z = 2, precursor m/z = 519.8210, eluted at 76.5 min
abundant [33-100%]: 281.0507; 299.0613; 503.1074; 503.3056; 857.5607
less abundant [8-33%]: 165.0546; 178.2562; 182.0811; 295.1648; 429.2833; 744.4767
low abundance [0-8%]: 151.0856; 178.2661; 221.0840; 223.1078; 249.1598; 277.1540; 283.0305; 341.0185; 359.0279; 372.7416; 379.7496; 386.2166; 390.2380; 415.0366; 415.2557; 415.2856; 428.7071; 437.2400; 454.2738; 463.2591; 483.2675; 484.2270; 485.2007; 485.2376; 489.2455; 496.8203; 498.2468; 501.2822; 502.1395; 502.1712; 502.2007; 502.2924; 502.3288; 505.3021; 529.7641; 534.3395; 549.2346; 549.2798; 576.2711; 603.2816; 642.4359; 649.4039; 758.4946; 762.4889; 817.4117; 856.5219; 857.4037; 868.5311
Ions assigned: {"182.08": "y1", "295.16": "y2", "505.30": "y4", "868.53": "y7", "534.34": "b5", "744.48": "b7", "372.74": "b7 2+", "857.56": "b8", "429.28": "b8 2+", "277.15": "y2-H2O", "390.24": "y3-H2O"}
Candidate: AVLHLPLLY
Estimated confidence: very strong, 99%
Modified residues: none
Elemental formula: C52H83N11O11
Calculated monoisotopic mass: 1037.6274 Da
Matched intensity: 39%
Protein: PDZ domain-containing protein 2 (PDZD2, O15018)
Residues: 8-16
Organism: Homo sapiens
Order not shown by the fragments: A1-V2, L3-L5, P6-L7

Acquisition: The sample comes from Homo sapiens. Sample details: material: brain tumor tissue; clinical group: medulloblastoma; extract: HLA class I immunoprecipitation (W6/32). There was no protease digestion in this experiment. The fragmentation method was CID, and the measurements were made on Orbitrap Fusion Lumos.